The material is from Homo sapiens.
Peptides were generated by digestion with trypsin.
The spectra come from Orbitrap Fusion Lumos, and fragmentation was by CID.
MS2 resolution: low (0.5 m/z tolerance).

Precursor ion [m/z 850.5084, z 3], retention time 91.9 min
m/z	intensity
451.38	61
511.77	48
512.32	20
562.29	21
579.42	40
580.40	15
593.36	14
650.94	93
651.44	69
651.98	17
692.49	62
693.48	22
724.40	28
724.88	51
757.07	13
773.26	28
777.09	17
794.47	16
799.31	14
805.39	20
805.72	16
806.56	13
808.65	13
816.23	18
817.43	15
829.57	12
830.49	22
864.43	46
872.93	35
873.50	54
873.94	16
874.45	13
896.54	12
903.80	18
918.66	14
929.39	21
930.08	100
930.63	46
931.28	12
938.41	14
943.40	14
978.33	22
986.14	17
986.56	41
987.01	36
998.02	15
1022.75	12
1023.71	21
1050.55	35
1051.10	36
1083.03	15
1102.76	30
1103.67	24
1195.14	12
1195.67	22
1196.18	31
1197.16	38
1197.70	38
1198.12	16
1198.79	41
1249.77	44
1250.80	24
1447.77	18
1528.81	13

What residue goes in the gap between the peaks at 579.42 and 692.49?
Subtraction gives 113.07, which matches the residue mass of leucine or isoleucine (L/I) (113.08).

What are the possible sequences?
- (+304.21)-K(+304.21)GIDYDFPSLILQK(+304.21) (0.99)

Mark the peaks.
451.38,y1
511.77,b4++
579.42,y2
580.40,y2 M+1
593.36,b5++
650.94,b6++
692.49,y3
693.48,y3 M+1
724.88,b7++
773.26,b8++
794.47,b2
805.72,y4
872.93,b10++
918.66,y5
986.56,b12++
1022.75,b4
1050.55,b13++
1102.76,y7
1103.67,y7 M+1
1249.77,y8
1250.80,y8 M+1
1447.77,b7

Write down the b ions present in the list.
b2, b4, b5, b6, b7, b8, b10, b12 and b13.

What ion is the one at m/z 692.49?
What appears at m/z 692.49 is y3, namely the last 3 residues (LQK), charge 1+.

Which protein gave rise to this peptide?
MKI67 FHA domain-interacting nucleolar phosphoprotein (NIFK, Q9BYG3), residues 179 to 192.